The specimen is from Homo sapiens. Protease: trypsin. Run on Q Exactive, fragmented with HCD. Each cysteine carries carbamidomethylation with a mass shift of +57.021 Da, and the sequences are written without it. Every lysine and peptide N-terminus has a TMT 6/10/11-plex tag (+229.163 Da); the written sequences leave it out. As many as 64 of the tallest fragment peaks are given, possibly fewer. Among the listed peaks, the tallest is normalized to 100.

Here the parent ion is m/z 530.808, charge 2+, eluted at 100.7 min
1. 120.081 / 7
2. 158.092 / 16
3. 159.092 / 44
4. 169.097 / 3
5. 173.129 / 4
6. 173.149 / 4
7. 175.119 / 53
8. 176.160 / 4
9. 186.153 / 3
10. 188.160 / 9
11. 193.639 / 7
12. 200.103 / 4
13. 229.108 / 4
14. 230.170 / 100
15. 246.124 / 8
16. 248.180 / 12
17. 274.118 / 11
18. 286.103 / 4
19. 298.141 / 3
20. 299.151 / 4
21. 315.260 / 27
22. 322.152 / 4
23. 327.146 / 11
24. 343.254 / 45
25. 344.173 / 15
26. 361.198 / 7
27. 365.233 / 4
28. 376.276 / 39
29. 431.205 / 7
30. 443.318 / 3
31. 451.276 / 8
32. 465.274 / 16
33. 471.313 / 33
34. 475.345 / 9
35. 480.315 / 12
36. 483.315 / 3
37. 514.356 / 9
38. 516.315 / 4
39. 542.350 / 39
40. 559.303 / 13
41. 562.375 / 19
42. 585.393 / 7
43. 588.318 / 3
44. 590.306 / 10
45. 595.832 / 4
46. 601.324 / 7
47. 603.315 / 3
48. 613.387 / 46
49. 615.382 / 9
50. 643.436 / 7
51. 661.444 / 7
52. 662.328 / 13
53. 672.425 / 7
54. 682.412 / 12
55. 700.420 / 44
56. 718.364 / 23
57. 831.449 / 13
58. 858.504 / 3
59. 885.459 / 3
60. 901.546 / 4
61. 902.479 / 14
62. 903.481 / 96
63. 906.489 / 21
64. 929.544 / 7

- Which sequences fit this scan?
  {"LQAASWR": "99%"}

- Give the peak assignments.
  158.09: y1-NH3
159.09: imm(W)
175.12: y1
200.10: internal QA
230.17: cleaved tag
246.12: internal SW-CO
274.12: internal SW
315.26: a1
343.25: b1
344.17: y2-NH3
361.20: y2
431.21: y3-NH3
443.32: a2
471.31: b2
514.36: a3
542.35: b3
585.39: a4
590.31: y5
613.39: b4
672.43: a5
682.41: b5-H2O
700.42: b5
718.36: y6

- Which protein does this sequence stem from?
  Starch-binding domain-containing protein 1 (STBD1, O95210), residues 93 to 99.

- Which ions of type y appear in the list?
  y1, y2, y5 and y6.